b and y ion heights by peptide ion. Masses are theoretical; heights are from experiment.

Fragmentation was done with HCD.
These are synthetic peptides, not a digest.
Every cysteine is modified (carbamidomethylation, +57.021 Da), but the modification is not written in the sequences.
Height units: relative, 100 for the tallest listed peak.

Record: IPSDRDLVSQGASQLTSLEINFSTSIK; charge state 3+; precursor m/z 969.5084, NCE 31
1339.710; 100 <y12+> | 1238.663; 97 <y11+> |
1038.547; 84 <y9+> | 896.484; 74 <b8+> |
1239.633; 72 <b12+> | 784.407; 64 <b15++> |
796.420; 59 <y7+> | 909.504; 59 <y8+> |
147.113; 57 <y1+> | 727.865; 57 <b14++> |
983.516; 51 <b9+> | 684.331; 50 <b6+> |
797.415; 47 <b7+> | 1151.631; 46 <y10+> |
1111.574; 40 <b10+> | 211.144; 33 <b2+> |
682.377; 33 <y6+> | 1280.648; 29 <b24++> |
1452.794; 18 <y13+> | 535.309; 17 <y5+> |
1168.596; 17 <b11+> | 260.197; 16 <y2+> |
663.836; 16 <b13++> | 620.320; 16 <b12++> |
1112.097; 15 <y21++> | 999.511; 14 <b19++>

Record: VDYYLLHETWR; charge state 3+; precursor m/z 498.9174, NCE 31
728.347; 100 <y5+> | 698.338; 68 <y10++> |
841.432; 66 <y6+> | 640.825; 55 <y9++> |
364.677; 54 <y5++> | 591.289; 53 <y4+> |
954.516; 36 <y7+> | 559.293; 35 <y8++> |
477.761; 33 <y7++> | 421.219; 31 <y6++> |
215.103; 22 <b2+> | 462.246; 20 <y3+> |
175.119; 16 <y1+> | 1117.579; 8 <y8+> |
361.198; 6 <y2+>

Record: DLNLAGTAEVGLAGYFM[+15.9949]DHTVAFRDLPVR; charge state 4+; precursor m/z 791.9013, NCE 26
1091.049; 100 <y19++> | 970.478; 82 <y16++> |
1005.996; 81 <y17++> | 880.108; 80 <y24+++> |
903.787; 76 <y25+++> | 343.161; 63 <b3+> |
1140.583; 36 <y20++> | 456.245; 29 <b4+> |
229.118; 29 <b2+> | 827.418; 28 <y22+++> |
760.725; 27 <y20+++> | 1062.538; 25 <y18++> |
727.702; 25 <y19+++> | 941.481; 20 <y26+++> |
527.282; 20 <b5+> | 860.435; 19 <y14++> |
655.870; 15 <y11++> | 1205.105; 14 <y21++> |
708.695; 14 <y18+++> | 671.000; 13 <y17+++> |
803.739; 13 <y21+++> | 941.967; 11 <y15++> |
1240.623; 7 <y22++> | 979.496; 7 <y27+++> |
861.100; 6 <y23+++> | 647.321; 6 <y16+++> |
484.324; 4 <y4+> | 685.352; 4 <b7+>